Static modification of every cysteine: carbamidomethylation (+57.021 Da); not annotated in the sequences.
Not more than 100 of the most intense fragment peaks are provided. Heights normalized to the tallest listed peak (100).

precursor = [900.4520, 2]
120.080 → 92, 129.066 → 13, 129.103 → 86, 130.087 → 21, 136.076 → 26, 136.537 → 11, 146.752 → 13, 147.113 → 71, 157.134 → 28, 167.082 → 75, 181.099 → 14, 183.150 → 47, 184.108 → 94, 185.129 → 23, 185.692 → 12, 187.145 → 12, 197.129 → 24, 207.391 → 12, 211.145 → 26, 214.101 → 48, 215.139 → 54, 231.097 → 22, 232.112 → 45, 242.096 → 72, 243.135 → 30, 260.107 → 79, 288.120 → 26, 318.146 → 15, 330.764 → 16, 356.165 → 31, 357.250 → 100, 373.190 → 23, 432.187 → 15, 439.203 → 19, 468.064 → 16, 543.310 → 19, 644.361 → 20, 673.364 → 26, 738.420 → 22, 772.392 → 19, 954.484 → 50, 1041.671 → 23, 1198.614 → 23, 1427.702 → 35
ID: QMLTEGSVFYTGEPIK (confidence 0.90)
Formula: C81H126N18O26S
Mass error: +4.6 ppm
Intensity explained: 63%
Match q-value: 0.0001
Protein match: FecR domain-containing protein (FUT82_09700, A0A0B7GVK9)
Precursor neutral mass: 1798.889 Da
Stretches of unproven order: Q1-M2, T4-V8, F9-Y10, G12-E13, P14-I15
Marked peaks:
120.080 imm. F
129.103 y1-H2O
130.087 y1-NH3
136.076 imm. Y
147.113 y1
183.150 internal-PI-CO
187.145 internal-LT-CO
197.129 internal-LT-H2O
211.145 internal-PI
215.139 internal-LT
231.097 internal-TE
232.112 a2
242.096 b2-H2O
260.107 b2
288.120 internal-TEG
356.165 b3-NH3
357.250 y3
373.190 b3
543.310 y5
644.361 y6
954.484 y8
1427.702 y13

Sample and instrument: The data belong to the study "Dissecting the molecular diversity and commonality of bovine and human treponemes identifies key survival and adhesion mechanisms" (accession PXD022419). Sample conditions: material: cell pellet. Protease used: trypsin. Instrument for these spectra: Q Exactive.